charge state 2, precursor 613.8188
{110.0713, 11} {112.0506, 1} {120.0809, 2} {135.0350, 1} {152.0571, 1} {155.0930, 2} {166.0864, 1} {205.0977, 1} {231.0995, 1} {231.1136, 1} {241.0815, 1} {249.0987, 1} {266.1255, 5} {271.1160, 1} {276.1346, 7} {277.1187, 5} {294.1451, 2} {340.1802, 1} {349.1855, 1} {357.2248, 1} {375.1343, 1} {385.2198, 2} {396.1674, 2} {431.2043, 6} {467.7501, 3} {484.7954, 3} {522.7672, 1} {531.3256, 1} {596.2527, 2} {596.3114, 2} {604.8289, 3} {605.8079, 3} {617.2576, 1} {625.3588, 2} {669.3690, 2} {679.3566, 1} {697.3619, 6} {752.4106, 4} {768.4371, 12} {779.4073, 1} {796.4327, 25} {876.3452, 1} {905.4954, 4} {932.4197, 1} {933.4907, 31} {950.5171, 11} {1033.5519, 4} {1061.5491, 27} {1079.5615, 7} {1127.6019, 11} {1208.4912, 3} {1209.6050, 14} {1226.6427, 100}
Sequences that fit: {"REVPNTVHQF": 0.99}
Mods: none
Calculated monoisotopic mass: 1225.6204 Da
Precursor error: +2.2 ppm
Intensity explained: 45%
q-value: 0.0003
Neutral mass: 1225.623 Da
Stretches of unproven order: R1-V3, P4-N5
Annotation: b(8) at 933.4907, b(9) at 1061.5491, b(7) at 796.4327, a(7) at 768.4371, imm H at 110.0713, y(2)-H2O at 276.1346, y(3) at 431.2043, b(6) at 697.3619, y(2)-NH3 at 277.1187, a(8) at 905.4954, a(9) at 1033.5519, b(3) at 385.2198, b(5) at 596.3114, y(2) at 294.1451, a(6) at 669.3690, imm F at 120.0809, b(6)^2+ at 349.1855, y(1) at 166.0864, b(9)-NH3^2+ at 522.7672, b(6)-H2O at 679.3566, b(7)-NH3 at 779.4073, a(3) at 357.2248, b(6)-H2O^2+ at 340.1802

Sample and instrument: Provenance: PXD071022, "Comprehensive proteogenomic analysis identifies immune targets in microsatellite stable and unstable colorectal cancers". The biological source of the sample is Homo sapiens. Conditions of this sample: material: primary tumor tissue (sigmoid colon); clinical group: colon adenocarcinoma; extract: HLA class I peptides (W6/32 immunoprecipitation). There was no protease digestion in this experiment. Data acquired on Orbitrap Ascend.